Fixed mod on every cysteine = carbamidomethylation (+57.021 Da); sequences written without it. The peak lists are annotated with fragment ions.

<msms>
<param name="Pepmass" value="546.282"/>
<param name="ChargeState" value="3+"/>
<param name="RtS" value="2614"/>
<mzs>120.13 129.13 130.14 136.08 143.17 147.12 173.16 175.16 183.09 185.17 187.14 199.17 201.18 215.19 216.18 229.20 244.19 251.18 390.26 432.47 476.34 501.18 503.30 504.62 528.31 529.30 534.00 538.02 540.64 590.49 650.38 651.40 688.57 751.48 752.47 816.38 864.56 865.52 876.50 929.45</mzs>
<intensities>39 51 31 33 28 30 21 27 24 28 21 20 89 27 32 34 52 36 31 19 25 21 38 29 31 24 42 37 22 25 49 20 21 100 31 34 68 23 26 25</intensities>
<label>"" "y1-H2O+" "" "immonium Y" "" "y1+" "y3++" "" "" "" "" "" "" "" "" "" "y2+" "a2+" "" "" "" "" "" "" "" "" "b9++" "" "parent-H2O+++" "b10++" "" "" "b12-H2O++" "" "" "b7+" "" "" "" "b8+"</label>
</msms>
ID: DYDHDVALHILTPK (confidence 99%)
Modifications: none
Elemental formula: C74H113N19O23
Calculated monoisotopic mass: 1635.8257 Da
Share of listed intensity explained: 29%
Bond coverage: 7 of 13
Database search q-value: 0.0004
Taxon: Exaiptasia diaphana
Neutral mass: 1635.824 Da

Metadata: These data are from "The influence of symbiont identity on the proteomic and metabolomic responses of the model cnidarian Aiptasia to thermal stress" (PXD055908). The material is from Exaiptasia diaphana. The sample: material: host tissue fraction (symbionts removed). Digestion was done with trypsin. Fragmentation was carried out by HCD, with Orbitrap Fusion Lumos as the instrument. Fragment masses are of low resolution, good to about 0.5 m/z.